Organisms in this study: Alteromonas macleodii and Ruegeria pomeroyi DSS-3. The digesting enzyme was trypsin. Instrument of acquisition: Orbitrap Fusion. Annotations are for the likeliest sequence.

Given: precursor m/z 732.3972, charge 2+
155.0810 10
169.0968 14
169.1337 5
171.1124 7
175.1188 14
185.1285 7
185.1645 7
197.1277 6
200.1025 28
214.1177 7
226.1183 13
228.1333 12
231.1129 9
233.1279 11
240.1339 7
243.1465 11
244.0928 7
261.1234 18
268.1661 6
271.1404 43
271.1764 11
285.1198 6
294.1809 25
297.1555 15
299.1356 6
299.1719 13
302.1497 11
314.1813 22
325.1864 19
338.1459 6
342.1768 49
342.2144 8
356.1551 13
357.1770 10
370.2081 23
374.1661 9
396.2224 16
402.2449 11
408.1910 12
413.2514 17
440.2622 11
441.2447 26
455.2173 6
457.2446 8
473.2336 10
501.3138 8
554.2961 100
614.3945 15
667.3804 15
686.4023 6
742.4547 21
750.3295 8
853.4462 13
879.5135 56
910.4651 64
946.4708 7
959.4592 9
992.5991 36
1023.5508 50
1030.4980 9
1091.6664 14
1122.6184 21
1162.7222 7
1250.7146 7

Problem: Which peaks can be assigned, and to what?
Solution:
* 200.1025 = int. AAG
* 214.1177 = b_3
* 228.1333 = int. GAV
* 243.1465 = a_4
* 244.0928 = int. GGE
* 271.1404 = b_4
* 294.1809 = y_2
* 299.1719 = int. AGAV
* 314.1813 = a_5
* 342.1768 = b_5
* 357.1770 = int. IGGE
* 408.1910 = int. PYF
* 413.2514 = a_6
* 441.2447 = b_6
* 457.2446 = y_3
* 554.2961 = y_4
* 667.3804 = y_5
* 853.4462 = y_7
* 910.4651 = y_8
* 1023.5508 = y_9
* 1122.6184 = y_10

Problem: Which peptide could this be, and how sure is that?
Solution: AAAGAVIGGELPYFK (prob. 0.99)

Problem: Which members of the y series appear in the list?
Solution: y2, y3, y4, y5, y7, y8, y9 and y10.

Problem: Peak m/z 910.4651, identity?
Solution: The peak at m/z 910.4651 is y_8: the last 8 residues (GGELPYFK), charge 1+.